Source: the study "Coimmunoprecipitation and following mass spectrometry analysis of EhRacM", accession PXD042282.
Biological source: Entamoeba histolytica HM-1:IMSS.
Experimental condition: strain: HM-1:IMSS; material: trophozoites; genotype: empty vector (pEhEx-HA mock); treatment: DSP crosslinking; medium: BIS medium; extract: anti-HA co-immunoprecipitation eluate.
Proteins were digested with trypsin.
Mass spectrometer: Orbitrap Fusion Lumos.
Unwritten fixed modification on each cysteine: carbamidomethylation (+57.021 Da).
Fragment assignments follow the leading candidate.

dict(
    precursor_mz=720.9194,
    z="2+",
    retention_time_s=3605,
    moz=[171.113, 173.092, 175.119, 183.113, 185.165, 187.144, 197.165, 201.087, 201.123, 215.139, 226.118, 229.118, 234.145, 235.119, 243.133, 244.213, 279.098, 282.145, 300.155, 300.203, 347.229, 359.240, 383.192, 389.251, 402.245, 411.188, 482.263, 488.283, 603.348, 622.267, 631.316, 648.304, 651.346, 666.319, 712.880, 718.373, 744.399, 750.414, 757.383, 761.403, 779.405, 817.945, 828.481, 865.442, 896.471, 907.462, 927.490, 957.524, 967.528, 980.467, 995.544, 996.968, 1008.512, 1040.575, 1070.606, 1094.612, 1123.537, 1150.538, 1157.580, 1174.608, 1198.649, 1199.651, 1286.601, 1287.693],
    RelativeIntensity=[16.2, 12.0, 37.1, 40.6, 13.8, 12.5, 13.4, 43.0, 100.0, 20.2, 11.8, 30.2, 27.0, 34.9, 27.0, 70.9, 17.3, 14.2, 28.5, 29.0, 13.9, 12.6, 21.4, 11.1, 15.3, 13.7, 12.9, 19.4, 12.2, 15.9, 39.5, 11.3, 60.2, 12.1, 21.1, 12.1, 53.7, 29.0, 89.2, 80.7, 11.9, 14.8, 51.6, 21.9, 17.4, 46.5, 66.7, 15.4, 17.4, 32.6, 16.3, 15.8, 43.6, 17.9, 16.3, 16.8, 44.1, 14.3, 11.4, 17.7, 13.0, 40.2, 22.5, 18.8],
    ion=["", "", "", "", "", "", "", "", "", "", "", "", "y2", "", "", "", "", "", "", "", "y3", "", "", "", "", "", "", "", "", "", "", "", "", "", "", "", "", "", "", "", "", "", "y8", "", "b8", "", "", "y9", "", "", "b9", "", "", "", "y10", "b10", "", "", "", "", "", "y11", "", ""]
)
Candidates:
1) KIELEPADVVLSK - 90%
Modified residues: none; Theoretical neutral mass: 1439.8235 Da; Error: +0.5 ppm; Intensity explained: 12%; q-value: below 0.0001; Protein: TLDc domain-containing protein (EHI_060440, B1N3Z9); Protein positions: 77-89; Species: Entamoeba histolytica; Neutral mass: 1439.824 Da; Stretches of unproven order: K1-I2, P6-D8, S12-K13
Further peaks fit a co-eluting peptide: GIPTVHSGSISM(ox)DDVYEIAR/3 at m/z 721.68, with b2 171.113, y1 175.119, y3 359.240, y4 488.283, y5 651.346, y6 750.414, y7 865.442, y8 980.467